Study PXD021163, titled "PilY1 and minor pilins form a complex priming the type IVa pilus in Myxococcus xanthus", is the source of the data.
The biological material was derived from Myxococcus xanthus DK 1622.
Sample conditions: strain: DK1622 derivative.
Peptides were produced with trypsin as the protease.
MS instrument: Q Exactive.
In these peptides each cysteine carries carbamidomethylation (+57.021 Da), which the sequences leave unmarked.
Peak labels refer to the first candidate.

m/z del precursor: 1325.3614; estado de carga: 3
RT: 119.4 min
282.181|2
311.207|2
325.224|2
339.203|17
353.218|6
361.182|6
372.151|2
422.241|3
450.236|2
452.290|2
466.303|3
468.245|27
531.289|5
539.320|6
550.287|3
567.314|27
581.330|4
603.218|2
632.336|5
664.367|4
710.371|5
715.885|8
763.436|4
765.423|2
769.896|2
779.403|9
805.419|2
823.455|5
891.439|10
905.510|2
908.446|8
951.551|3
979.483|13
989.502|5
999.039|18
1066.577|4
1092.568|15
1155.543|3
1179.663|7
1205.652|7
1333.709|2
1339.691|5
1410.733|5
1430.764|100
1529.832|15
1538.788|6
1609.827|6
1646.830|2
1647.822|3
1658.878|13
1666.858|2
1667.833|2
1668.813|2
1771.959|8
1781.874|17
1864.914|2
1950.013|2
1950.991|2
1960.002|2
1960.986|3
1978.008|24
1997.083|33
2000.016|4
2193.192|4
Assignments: 361.182 [y3 +GER] | 531.289 [y5 +GL] | 632.336 [y6 +T] | 779.403 [y7 +F] | 908.446 [y8 +E] | 979.483 [y9 +A] | 1092.568 [y10 +L] | 1205.652 [y11 +I] | 1333.709 [y12 +Q] | 1430.764 [y13 +P] | 715.885 [y13²⁺] | 1529.832 [y14 +V] | 765.423 [y14²⁺] | 1658.878 [y15 +E] | 1771.959 [y16 +L] | 1997.083 [y18 +PQ] | 999.039 [y18²⁺] | 2193.192 [y20 +PV] | 282.181 [b3 +LPA] | 353.218 [b4 +A] | 466.303 [b5 +L] | 581.330 [b6 +D] | 710.371 [b7 +E] | 823.455 [b8 +L] | 951.551 [b9 +K] | 1066.577 [b10 +D] | 1179.663 [b11 +L] | 1339.691 [b12 +C] | 1410.733 [b13 +A] | 1538.788 [b14 +Q] | 769.896 [b14²⁺] | 1609.827 [b15 +A] | 805.419 [b15²⁺] | 1666.858 [b16 +G] | 1781.874 [b17 +D] | 891.439 [b17²⁺] | 1978.008 [b19 +PV] | 989.502 [b19²⁺] | 325.224 [a4] | 339.203 [int PQL] | 372.151 [int QAGD] | 422.241 [int PVPQ] | 468.245 [int PQLE] | 567.314 [int PQLEV] | 664.367 [int PVPQLE]
Peptide call: LPAALDELKDLCAQAGDPVPQLEVPQILAEFTGLGER
Reliability: very strong, 99%
Modified residues: only the fixed ones; Chemical formula: C176H285N45O57S; Explained intensity: 90%; Backbone bonds with an ion: 29 of 36; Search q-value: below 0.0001; Protein: Adenylosuccinate synthetase (purA, Q1D936); Location: 166-202; Stretches of unproven order: L1-A3, P18-V19, P20-Q21, G33-L34, G35-R37